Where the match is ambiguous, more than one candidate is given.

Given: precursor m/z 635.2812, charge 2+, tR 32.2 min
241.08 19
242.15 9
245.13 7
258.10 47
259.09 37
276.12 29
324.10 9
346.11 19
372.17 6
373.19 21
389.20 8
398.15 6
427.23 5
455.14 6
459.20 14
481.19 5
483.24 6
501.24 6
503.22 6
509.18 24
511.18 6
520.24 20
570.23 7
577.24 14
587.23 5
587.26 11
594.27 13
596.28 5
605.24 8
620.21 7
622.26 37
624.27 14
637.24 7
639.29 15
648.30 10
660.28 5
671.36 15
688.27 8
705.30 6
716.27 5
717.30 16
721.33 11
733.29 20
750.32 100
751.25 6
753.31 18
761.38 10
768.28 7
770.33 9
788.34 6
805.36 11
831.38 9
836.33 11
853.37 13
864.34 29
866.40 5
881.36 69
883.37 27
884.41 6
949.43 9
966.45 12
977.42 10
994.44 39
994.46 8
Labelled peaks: y2 +QE 276.12; y3 +I 389.20; y4 +M 520.24; y5 +Q 648.30; y6 +L 761.38; b2 +YC[+57.0215] 324.10; b4 +GQ 509.18; b5 +L 622.26; b6 +Q 750.32; b7 +M 881.36; b8 +I 994.44; y2-H2O 258.10; y2-NH3 259.09; y3-NH3 372.17; y4-NH3 503.22; b6-NH3 733.29; b7-NH3 864.34; b8-NH3 977.42; a4 481.19; a5 594.27; a8 966.45; int QL 242.15; int MI 245.13; int C[+57.0215]GQ 346.11; int LQM 373.19; int GQLQ 427.23; int C[+57.0215]GQL 459.20; int QLQM 501.24
Suggested sequence: YC[+57.0215]GQLQMIQE
Certainty: high, 99%
Modifications: carbamidomethylation on C2
Chemical formula: C53H84N14O18S2
Precursor mass error: -4.0 ppm
Termini: one end was not made by the enzyme
Order not shown by the fragments: Y1-C2, G3-Q4, Q9-E10

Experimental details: The biological source of the sample is Caulobacter vibrioides NA1000. Conditions of this sample: strain: NA1000; medium: PYE. Peptides were generated by digestion with trypsin. Instrument of acquisition: timsTOF Pro.